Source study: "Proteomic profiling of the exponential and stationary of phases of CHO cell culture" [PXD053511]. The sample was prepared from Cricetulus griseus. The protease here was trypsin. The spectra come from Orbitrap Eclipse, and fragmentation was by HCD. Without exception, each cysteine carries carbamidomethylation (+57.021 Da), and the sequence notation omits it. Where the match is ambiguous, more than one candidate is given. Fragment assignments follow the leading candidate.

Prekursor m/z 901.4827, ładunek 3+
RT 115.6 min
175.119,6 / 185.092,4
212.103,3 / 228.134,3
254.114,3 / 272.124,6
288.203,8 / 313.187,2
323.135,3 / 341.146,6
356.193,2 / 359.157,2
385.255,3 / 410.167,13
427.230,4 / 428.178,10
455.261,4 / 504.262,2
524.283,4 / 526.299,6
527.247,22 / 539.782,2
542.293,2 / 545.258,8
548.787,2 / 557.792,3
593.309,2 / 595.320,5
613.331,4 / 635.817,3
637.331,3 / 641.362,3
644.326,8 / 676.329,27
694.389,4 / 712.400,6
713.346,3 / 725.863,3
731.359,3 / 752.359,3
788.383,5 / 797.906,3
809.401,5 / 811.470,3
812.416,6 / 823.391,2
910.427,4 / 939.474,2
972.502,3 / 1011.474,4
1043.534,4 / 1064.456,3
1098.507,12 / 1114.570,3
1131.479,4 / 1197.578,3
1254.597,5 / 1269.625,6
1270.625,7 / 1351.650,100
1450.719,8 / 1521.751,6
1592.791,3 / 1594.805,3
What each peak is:
- y1 +R, 175.12
- y2 +L, 288.20
- y3 +P, 385.26
- y8, 1043.53
- y10 +PE, 1269.63
- y7-NH3, 939.47
- y10 M+1, 1270.63
Sequence: ALSNTLLLPWPNLPESEQQWPLR
How sure: uncertain
Close rivals: PRTAEGLNCTFVLEMVNNIRVLR [outside chance]
Different peptides fit this precursor.